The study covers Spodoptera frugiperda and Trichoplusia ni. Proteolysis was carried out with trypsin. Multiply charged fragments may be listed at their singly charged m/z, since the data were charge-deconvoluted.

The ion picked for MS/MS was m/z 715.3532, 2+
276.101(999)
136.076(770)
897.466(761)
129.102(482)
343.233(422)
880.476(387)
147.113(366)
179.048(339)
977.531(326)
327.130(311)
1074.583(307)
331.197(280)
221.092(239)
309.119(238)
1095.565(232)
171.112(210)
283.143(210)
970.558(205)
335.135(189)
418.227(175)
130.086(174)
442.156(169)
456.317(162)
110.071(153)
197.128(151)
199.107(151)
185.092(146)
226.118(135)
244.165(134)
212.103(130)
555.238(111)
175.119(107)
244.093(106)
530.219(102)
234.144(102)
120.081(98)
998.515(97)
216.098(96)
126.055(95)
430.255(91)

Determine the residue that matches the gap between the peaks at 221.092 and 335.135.
The match is asparagine (N): gap 114.043, residue mass 114.043.

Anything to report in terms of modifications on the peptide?
Negative.

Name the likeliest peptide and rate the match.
{"YGNPTPNDDLPVK": 0.99}

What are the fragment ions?
147.11 (y1); 343.23 (y3); 456.32 (y4); 897.47 (y8); 998.52 (y9); 1095.57 (y10); 221.09 (b2); 335.14 (b3); 129.10 (y1-H2O); 130.09 (y1-NH3); 327.13 (internal PND); 442.16 (internal PNDD); 555.24 (internal PNDDL); 136.08 (immonium Y)

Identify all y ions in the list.
y1, y3, y4, y8, y9 and y10.

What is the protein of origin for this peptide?
SFRICE_035842 (SFRICE_035842, A0A2H1X3E8, Spodoptera frugiperda), residues 470 to 482.